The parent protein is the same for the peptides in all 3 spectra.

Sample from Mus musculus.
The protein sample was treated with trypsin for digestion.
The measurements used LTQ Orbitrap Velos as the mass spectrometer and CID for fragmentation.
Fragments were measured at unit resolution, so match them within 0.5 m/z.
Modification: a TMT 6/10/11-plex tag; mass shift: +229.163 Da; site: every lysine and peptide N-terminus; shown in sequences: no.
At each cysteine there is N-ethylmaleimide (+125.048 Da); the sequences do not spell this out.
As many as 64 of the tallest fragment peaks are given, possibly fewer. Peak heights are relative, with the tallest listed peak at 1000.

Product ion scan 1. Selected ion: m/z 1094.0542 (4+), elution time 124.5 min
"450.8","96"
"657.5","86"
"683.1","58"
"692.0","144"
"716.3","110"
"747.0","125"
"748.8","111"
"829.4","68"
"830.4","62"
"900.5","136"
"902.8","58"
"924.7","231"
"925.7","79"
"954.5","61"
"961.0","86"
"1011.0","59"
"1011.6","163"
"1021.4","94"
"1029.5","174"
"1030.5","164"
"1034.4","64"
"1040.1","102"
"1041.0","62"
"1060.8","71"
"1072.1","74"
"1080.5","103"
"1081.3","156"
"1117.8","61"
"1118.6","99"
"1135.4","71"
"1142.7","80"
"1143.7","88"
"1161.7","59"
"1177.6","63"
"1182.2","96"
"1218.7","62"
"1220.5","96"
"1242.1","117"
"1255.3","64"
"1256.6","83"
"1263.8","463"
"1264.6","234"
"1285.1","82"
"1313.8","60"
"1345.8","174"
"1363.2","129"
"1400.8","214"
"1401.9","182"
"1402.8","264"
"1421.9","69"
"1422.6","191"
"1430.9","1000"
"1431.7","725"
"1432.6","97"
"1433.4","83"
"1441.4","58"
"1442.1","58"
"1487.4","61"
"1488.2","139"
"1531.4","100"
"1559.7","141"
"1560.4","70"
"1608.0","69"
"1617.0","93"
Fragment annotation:
mz,ion
1021.4,y8
1135.4,y9 +N
747.0,y10²⁺ +K
1011.0,y15²⁺
1182.2,y18²⁺ +QDV
1263.8,y19²⁺ +Y
1430.9,y22²⁺ +GNY
1487.4,y23²⁺ +I
1559.7,y25²⁺ +GS
1040.1,y25³⁺
716.3,b4
829.4,b5 +L
900.5,b6 +A
450.8,b6²⁺
1029.5,b7 +E
1142.7,b8 +L
1256.6,b9 +N
1313.8,b10 +G
657.5,b10²⁺
1400.8,b11 +S
1285.1,b21²⁺
1441.4,b24²⁺ +AQI
1218.7,b20-H2O²⁺
1401.9,b11 M+1
First choice: LMNQLAELNGSIGNYYQDVTDAQIKNEQLESEMR
Estimated confidence: 99%

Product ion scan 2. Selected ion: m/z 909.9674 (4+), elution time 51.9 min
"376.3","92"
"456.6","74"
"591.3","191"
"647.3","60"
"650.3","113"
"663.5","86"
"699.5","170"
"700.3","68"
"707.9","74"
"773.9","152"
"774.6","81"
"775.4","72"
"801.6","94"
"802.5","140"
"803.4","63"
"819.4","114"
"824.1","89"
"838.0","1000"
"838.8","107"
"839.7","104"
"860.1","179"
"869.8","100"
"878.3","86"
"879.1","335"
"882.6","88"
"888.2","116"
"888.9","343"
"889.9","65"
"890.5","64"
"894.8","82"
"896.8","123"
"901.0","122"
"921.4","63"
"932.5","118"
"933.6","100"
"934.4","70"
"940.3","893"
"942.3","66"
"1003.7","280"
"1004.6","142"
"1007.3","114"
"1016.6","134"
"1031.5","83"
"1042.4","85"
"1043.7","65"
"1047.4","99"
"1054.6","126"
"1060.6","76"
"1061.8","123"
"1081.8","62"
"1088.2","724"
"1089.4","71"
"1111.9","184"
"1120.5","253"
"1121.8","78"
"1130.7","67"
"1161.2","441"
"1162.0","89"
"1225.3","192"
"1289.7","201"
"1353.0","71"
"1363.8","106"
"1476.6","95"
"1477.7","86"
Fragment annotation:
mz,ion
376.3,y1 +K
591.3,y3 +NT
819.4,y4 +C
932.5,y5 +L
1060.6,y6 +Q
1130.7,b6
773.9,b10²⁺
838.0,b11²⁺ +Q
1003.7,b14²⁺ +PSF
1047.4,b15²⁺ +S
1111.9,b16²⁺ +E
1161.2,b17²⁺ +V
1225.3,b18²⁺ +Q
1353.0,b20²⁺ +QQ
1043.7,y6-NH3
882.6,b4-H2O
First choice: KSEPETTGEEQPSFSEVQQQLCNTK
Estimated confidence: 99%

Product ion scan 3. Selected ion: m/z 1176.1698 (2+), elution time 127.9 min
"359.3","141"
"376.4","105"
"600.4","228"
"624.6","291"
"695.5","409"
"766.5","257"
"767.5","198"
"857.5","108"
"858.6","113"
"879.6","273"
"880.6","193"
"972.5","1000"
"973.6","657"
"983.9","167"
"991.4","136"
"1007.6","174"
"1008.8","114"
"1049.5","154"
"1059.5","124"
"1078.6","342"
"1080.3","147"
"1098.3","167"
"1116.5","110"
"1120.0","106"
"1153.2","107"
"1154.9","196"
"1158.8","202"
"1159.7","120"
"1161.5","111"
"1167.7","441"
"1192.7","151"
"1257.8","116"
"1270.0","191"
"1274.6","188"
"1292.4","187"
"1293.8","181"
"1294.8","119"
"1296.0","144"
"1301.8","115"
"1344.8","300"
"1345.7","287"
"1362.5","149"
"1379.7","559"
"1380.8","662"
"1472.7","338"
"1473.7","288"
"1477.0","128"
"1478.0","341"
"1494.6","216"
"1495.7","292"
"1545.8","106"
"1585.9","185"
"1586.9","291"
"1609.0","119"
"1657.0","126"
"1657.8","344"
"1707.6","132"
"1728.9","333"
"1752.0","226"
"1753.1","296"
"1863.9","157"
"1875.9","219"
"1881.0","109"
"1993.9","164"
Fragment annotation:
mz,ion
376.4,y1 +K
624.6,y3 +FT
695.5,y4 +A
766.5,y5 +A
879.6,y6 +L
1007.6,y7 +Q
1078.6,y8 +A
1379.7,y11 +STL
1494.6,y12 +D
1752.0,y15 +GSL
359.3,b1 +E
600.4,b3 +LQ
857.5,b6 +GSL
972.5,b7 +D
1059.5,b8 +S
1344.8,b11 +TLA
1472.7,b12 +Q
1585.9,b13 +L
1657.0,b14 +A
880.6,y6 M+1
973.6,b7 M+1
1345.7,b11 M+1
1473.7,b12 M+1
1753.1,y15 M+1
First choice: ELQGSLDSTLAQLAAFTK
Estimated confidence: 99%

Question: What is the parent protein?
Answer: Golgb1 protein (Golgb1, B2RWW2).